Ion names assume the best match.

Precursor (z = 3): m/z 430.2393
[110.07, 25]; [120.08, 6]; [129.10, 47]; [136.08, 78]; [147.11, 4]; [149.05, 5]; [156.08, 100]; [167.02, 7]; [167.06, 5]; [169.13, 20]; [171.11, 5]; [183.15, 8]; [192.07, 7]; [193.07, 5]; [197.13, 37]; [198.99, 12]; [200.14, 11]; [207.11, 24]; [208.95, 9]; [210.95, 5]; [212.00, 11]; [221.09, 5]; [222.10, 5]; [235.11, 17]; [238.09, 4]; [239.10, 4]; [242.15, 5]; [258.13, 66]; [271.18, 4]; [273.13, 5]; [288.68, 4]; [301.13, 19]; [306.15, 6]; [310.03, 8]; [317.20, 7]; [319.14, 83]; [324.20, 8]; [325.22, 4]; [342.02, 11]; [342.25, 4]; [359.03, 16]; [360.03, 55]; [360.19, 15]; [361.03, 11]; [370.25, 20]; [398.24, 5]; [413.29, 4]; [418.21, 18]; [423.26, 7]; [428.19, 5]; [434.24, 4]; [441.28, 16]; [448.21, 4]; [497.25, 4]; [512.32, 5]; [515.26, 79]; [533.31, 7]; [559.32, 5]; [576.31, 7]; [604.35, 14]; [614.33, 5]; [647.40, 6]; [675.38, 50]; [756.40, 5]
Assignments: 156.08 y1 +H | 319.14 y2 +Y | 418.21 y3 +V | 515.26 y4 +P | 258.13 y4++ | 614.33 y5 +V | 756.40 y7 +AA | 235.11 b2 +YA | 306.15 b3 +A | 434.24 b4 +K | 533.31 b5 +V | 604.35 b6 +A | 675.38 b7 +A | 301.13 y2-H2O | 207.11 a2 | 169.13 int VP-CO | 171.11 int VA | 197.13 int VP | 200.14 int AK | 242.15 int VAA | 271.18 int AAK | 360.19 int PVY | 370.25 int AAKV | 110.07 imm. H | 136.08 imm. Y
Peptide matches:
1. YAAKVAAVPVYH, 99%
Modified residues: none
Molecular formula: C62H93N15O15
Intensity explained: 67%
Protein match: Cuticle protein 7-like (LOC103519424, A0A1S3DIR9)
Protein positions: 182-193
Organism: Diaphorina citri
Order taken from the database: Y1-A2

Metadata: The sample was obtained from Diaphorina citri. The spectra come from peptides that were not subjected to protease digestion. Mass spectrometer used: Orbitrap Fusion Lumos.